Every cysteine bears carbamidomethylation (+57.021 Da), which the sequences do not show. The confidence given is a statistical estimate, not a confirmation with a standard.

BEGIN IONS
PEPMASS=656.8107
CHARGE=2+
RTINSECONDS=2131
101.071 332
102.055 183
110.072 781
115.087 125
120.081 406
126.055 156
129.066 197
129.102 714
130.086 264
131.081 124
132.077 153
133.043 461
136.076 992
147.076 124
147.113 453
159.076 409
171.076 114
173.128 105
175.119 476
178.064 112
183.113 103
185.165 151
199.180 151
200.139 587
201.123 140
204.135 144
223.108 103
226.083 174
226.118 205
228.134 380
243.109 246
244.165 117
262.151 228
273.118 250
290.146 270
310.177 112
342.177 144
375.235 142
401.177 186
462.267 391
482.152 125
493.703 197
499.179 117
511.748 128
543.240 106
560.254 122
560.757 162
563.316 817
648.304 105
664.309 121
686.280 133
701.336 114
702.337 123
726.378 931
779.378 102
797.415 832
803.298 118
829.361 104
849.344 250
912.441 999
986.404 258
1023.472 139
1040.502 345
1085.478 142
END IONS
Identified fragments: 175.12 -> y(1) +R, 262.15 -> y(2) +S, 375.24 -> y(3) +L, 462.27 -> y(4) +S, 563.32 -> y(5) +T, 726.38 -> y(6) +Y, 797.42 -> y(7) +A, 912.44 -> y(8) +D, 1040.50 -> y(9) +Q, 159.08 -> b(2) +TG, 273.12 -> b(3) +N, 401.18 -> b(4) +Q, 1023.47 -> y(9)-NH3, 511.75 -> y(9)-H2O^2, 499.18 -> b(5)-NH3, 131.08 -> a(2), 173.13 -> internal-SL-CO, 183.11 -> internal-SL-H2O, 201.12 -> internal-SL, 243.11 -> internal-NQ, 101.07 -> imm Q, 136.08 -> imm Y
Proposed sequence: TGNQDAYTSLSR (almost certain)
Theoretical neutral mass: 1311.6055 Da
Precursor mass error: +1.0 ppm
Backbone bonds with an ion: 10 of 11
Source protein: RNA binding protein (GL50803_0092031, A8BU38)
Protein's organism: Giardia intestinalis
Observed mass: 1311.607 Da
Residues the ladder does not order: T1-G2
Likely interfering peptide: NIVHYYESCK, charge 2, m/z 656.80; its peaks: 147.11 -> y(1), 228.13 -> b(2), 686.28 -> y(5), 849.34 -> y(6), 986.40 -> y(7), 1085.48 -> y(8)

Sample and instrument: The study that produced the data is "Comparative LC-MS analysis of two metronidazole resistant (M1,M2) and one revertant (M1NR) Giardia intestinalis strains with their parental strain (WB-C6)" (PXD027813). Source species: Giardia lamblia ATCC 50803. Sample details: material: trophozoite cells; medium: TYI-S-33; strain: WB-C6; genotype: parental, metronidazole sensitive. Proteins were cut into peptides with trypsin. Instrument: Q Exactive Plus (fragmentation by HCD).